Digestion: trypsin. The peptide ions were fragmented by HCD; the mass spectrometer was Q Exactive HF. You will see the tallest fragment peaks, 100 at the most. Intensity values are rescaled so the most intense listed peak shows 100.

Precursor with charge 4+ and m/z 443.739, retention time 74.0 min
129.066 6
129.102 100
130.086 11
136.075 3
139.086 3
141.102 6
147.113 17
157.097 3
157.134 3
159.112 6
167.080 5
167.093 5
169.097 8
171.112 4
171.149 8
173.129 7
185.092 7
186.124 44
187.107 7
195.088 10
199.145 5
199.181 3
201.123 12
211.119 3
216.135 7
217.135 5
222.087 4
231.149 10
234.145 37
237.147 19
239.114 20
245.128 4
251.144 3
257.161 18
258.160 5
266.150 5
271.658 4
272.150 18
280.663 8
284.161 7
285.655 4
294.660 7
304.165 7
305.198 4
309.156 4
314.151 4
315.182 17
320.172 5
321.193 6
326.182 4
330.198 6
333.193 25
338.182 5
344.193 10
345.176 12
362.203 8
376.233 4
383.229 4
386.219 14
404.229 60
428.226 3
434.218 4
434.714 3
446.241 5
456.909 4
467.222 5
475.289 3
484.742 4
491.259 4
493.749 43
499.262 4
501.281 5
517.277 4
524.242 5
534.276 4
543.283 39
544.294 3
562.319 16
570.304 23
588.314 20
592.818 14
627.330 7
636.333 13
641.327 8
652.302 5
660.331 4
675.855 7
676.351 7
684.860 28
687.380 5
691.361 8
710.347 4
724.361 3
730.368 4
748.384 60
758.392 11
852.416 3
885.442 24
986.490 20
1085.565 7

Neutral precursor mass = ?
Mass (neutral) 1770.927 Da, computed as (m/z − 1.00728) × 4.

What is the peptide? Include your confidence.
AGKFPSVVTHGESLQSK [99%]

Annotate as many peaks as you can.
147.113: y1
234.145: y2
362.203: y3
475.289: y4
562.319: y5
691.361: y6
748.384: y7
885.442: y8
986.490: y9
493.749: y9++
1085.565: y10
543.283: y10++
592.818: y11++
636.333: y12++
684.860: y13++
456.909: y13+++
758.392: y14++
129.066: b2
257.161: b3
404.229: b4
501.281: b5
251.144: b5++
588.314: b6
294.660: b6++
687.380: b7
344.193: b7++
129.102: y1-H2O
130.086: y1-NH3
216.135: y2-H2O
345.176: y3-NH3
730.368: y7-H2O
434.218: y8-H2O++
434.714: y8-NH3++
484.742: y9-H2O++
534.276: y10-H2O++
627.330: y12-H2O++
675.855: y13-H2O++
676.351: y13-NH3++
386.219: b4-H2O
570.304: b6-H2O
285.655: b6-H2O++
376.233: a4
157.097: int(PS-CO)
159.112: int(SV-CO)
167.080: int(PS-H2O)
167.093: int(HG-CO)
169.097: int(SV-H2O)
171.149: int(VV-CO)
173.129: int(VT-CO)
185.092: int(PS)
186.124: int(GK)
187.107: int(SV)
195.088: int(HG)
199.145: int(VV)
201.123: int(VT)
211.119: int(TH-CO)
217.135: int(FP-CO)
239.114: int(TH)
245.128: int(FP)
266.150: int(PSV-H2O)
284.161: int(PSV)
320.172: int(VTH-H2O)
333.193: int(GKF)
338.182: int(VTH)
383.229: int(PSVV)

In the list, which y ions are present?
y1, y2, y3, y4, y5, y6, y7, y8, y9, y10, y11, y12, y13 and y14.

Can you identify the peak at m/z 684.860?
For m/z 684.860, the assignment is y13++: the last 13 residues (PSVVTHGESLQSK), charge 2+.